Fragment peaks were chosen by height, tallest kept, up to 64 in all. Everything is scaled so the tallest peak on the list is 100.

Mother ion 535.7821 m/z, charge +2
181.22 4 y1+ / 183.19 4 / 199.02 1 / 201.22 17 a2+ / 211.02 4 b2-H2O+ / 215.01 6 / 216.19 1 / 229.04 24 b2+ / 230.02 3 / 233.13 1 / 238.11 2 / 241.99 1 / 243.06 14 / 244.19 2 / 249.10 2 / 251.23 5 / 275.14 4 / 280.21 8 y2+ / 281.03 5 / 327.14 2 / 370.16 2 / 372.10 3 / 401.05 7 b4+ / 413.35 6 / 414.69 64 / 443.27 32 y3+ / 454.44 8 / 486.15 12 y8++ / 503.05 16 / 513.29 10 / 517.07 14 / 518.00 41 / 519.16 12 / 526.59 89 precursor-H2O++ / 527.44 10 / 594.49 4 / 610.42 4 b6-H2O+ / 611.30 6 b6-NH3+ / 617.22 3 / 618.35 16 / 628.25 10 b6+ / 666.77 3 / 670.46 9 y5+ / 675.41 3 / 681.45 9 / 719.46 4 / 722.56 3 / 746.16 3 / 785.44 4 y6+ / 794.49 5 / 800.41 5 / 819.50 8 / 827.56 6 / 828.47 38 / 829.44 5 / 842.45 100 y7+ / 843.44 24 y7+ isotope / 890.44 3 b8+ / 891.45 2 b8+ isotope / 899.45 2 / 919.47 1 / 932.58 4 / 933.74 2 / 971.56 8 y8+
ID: VEGDNIYVR(+6.02)
Confidence in the match: 99%

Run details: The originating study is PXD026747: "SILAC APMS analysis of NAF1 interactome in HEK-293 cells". Sample species: Homo sapiens. The peptides come from proteins digested with trypsin. Measurements were performed with LTQ Orbitrap Elite as the instrument. Fragment tolerance: 0.5 m/z.